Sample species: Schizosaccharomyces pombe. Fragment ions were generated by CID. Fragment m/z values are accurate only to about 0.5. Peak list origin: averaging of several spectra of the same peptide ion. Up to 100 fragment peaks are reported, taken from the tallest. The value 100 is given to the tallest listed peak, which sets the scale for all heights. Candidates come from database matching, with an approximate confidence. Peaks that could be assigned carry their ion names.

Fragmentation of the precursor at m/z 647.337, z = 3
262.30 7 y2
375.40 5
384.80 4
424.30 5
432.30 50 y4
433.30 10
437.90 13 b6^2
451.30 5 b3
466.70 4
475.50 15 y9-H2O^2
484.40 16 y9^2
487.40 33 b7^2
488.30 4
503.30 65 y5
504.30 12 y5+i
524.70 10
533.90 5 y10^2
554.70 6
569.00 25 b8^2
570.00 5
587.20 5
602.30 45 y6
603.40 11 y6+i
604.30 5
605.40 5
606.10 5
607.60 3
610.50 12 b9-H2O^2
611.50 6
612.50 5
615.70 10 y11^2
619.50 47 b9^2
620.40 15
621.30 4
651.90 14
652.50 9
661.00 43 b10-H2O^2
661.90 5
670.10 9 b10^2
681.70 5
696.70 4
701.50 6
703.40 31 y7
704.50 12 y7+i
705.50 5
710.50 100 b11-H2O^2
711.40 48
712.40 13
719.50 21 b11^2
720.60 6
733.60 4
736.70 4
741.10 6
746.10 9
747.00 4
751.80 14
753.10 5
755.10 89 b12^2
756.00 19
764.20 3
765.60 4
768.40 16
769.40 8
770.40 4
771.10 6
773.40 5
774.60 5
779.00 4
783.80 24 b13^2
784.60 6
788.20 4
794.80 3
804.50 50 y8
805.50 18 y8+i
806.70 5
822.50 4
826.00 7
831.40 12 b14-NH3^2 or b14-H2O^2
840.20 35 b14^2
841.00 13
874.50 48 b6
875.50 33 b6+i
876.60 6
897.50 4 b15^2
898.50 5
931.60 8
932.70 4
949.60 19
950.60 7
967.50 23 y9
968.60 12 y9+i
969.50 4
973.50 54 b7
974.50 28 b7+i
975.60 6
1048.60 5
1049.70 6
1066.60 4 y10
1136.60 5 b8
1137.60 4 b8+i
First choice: RFFPYYVYTTVAGIDK (0.99)
Mods: none
Elemental formula: C95H134N20O24
Theoretical neutral mass: 1938.9880 Da
Source protein: Probable proteasome subunit beta type-6 (pam1, Q9UQY2)
Location: 104-119
Species: Schizosaccharomyces pombe